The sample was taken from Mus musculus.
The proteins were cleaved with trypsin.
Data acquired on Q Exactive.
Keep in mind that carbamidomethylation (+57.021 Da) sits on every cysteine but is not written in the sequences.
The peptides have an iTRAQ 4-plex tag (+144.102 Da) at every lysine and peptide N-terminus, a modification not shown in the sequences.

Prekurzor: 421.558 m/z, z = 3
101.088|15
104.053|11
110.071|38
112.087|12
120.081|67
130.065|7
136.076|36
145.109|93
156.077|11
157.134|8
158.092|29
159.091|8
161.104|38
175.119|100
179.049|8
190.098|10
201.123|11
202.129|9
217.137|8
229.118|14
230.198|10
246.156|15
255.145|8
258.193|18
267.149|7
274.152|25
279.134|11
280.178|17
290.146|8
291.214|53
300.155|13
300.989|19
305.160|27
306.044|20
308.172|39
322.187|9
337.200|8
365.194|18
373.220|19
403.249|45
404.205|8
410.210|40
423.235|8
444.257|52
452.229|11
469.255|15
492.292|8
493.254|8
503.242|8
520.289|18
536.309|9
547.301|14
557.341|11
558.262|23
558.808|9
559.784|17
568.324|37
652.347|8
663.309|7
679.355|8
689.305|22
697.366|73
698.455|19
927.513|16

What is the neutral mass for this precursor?
In daltons, 1261.652, from (m/z − 1.00728) × 3.

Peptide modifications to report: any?
No modifications to list.

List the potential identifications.
LADLMERDR
Confidence: 0.98
Alternative assignments: none found

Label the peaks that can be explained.
175.12 = y_1; 145.11 = cleaved tag; 444.26 = b_3; 410.21 = y_6^2; 158.09 = y_1-17; 558.26 = y_4-17; 689.31 = y_5-17; 258.19 = b_1; 300.16 = int ADL; 112.09 = imm. R-17; 104.05 = imm. M; 557.34 = b_4; 230.20 = a_1; 503.24 = y_8^2; 290.15 = y_2

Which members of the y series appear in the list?
y1, y2, y6 and y8.

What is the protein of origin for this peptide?
Aldehyde dehydrogenase 1A1 (Aldh1a1, P24549), residues 92 to 100; the same sequence is also encoded elsewhere (other genes: 1).

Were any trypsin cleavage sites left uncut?
Yes; the enzyme missed 1, after R7.